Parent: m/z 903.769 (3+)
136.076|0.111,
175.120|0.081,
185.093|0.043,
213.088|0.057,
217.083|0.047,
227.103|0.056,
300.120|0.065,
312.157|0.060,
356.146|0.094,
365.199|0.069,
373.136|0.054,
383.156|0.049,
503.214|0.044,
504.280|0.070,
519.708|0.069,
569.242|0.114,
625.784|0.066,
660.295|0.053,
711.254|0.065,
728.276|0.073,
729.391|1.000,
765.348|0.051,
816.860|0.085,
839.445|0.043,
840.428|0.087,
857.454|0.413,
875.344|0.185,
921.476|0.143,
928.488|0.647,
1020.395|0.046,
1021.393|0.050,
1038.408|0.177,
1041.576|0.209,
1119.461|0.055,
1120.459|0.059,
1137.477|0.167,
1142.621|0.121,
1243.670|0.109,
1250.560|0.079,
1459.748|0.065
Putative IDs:
1. QEDPEEFYVLSETTLAQPQSLER [99%]
Molecular formula: C118H181N29O44
Calculated monoisotopic mass: 2708.2817 Da
Intensity explained: 86%
Taxon: Homo sapiens
Neutral mass: 2708.285 Da
Residues the ladder does not order: Q1-D3, P4-E6, S11-E12, P18-Q19, S20-E22
Ions assigned: {"y6": 729.39, "y8": 928.49, "y7": 857.45, "y9": 1041.58, "b7": 875.34, "b8": 1038.41, "b9": 1137.48, "y10": 1142.62, "immonium Y": 136.08, "y11": 1243.67, "int(PEE)": 356.15, "y7-NH3": 840.43, "y1": 175.12, "b10": 1250.56, "b6": 728.28, "y4": 504.28, "y6++": 365.20, "b6-NH3": 711.25, "y13": 1459.75, "b9-NH3": 1120.46, "int(DP)": 213.09, "int(PE)": 227.10, "b9-H2O": 1119.46, "b3": 373.14, "int(PEEFYV)": 765.35, "b8-H2O isotope": 1021.39, "int(SE)": 217.08, "b8-H2O": 1020.40, "int(PEEF)": 503.21, "y7-H2O": 839.45, "int(DP-CO)": 185.09}

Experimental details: The sample was obtained from Homo sapiens. Fragment ions were generated by HCD.